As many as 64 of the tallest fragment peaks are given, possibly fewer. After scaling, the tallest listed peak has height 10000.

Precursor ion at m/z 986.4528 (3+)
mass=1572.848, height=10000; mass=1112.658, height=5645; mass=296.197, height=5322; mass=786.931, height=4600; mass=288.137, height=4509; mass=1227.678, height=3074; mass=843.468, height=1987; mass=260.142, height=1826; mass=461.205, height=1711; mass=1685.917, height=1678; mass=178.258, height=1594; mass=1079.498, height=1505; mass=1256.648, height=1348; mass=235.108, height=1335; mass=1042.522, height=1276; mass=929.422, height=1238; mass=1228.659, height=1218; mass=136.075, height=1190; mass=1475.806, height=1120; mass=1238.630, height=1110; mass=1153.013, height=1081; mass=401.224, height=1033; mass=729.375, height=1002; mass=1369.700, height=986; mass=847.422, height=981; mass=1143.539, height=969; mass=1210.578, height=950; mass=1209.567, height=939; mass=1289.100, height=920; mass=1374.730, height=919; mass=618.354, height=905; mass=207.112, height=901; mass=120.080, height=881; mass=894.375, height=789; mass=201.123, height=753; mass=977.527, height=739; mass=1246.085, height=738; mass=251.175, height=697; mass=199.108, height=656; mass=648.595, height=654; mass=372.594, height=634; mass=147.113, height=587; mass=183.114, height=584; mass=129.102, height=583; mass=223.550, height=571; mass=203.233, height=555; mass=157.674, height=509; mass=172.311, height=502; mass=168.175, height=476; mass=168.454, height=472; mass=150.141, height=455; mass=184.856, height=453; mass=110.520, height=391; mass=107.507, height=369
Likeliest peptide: YAFSALFANDNLFAQGNIDNDLSVSGR + a potassium ion in place of a proton (+37.956 Da) (site open) (confidence 40%); alternatively another sequence or form (confidence 60%)
Assigned peaks:
  618.354 y6
  847.422 y8
  929.422 y17^2
  1079.498 y20^2
  1153.013 y21^2
  1209.567 y22^2
  235.108 b2
  207.112 a2
  120.080 F immonium
  136.075 Y immonium

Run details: Recorded for this sample: organism: Saccharomyces cerevisiae. Proteins were proteolysed with trypsin. Spectra were acquired by HCD fragmentation.